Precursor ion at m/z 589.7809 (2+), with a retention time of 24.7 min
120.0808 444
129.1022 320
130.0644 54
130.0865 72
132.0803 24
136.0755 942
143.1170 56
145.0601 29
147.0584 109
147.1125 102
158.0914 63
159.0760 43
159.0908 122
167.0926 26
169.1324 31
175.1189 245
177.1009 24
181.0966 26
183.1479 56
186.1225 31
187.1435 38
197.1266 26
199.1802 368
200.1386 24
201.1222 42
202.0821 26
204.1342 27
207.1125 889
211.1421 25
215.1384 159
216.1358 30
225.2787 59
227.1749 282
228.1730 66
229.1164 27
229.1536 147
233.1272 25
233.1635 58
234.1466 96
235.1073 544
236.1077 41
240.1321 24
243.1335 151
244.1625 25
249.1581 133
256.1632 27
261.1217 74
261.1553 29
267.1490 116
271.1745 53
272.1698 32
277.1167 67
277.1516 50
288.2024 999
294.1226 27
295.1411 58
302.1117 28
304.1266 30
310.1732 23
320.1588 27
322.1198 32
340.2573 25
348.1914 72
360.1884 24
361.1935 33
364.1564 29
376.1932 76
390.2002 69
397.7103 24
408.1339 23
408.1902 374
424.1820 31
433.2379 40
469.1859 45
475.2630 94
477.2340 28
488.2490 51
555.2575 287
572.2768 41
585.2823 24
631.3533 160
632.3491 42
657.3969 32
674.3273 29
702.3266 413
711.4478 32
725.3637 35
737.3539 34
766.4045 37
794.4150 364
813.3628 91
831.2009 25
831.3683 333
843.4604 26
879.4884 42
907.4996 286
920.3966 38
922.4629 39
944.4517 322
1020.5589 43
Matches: {"AYLEFFC(+71.04)SK": "highly likely, 90%"}
Formula: C56H79N11O15S
Monoisotopic mass: 1177.5478 Da
Cleavages seen: 7 of 8
Peak identities: [(120.0808, "Imm-F"), (129.1022, "y_1-H2O"), (130.0865, "y_1-NH3"), (136.0755, "Imm-Y"), (147.1125, "y_1"), (207.1125, "a_2"), (215.1384, "internal LE-CO"), (216.1358, "y_2-H2O"), (234.1466, "y_2"), (235.1073, "b_2"), (243.1335, "internal LE"), (249.1581, "internal YL-CO"), (267.1490, "internal FF-CO"), (277.1167, "internal EF"), (277.1516, "internal YL"), (295.1411, "internal FF"), (322.1198, "internal FC(+71.04)"), (348.1914, "b_3"), (390.2002, "internal LEF"), (408.1902, "y_3"), (469.1859, "internal FFC(+71.04)"), (477.2340, "b_4"), (555.2575, "y_4"), (702.3266, "y_5"), (813.3628, "y_6-H2O"), (831.3683, "y_6"), (944.4517, "y_7")]

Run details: Sample from Arabidopsis thaliana. Sample conditions: material: anthers; time: flower stage 12-15; extract: immunoprecipitate. Enzyme: trypsin. The instrument in this experiment was LTQ; ions were fragmented by HCD.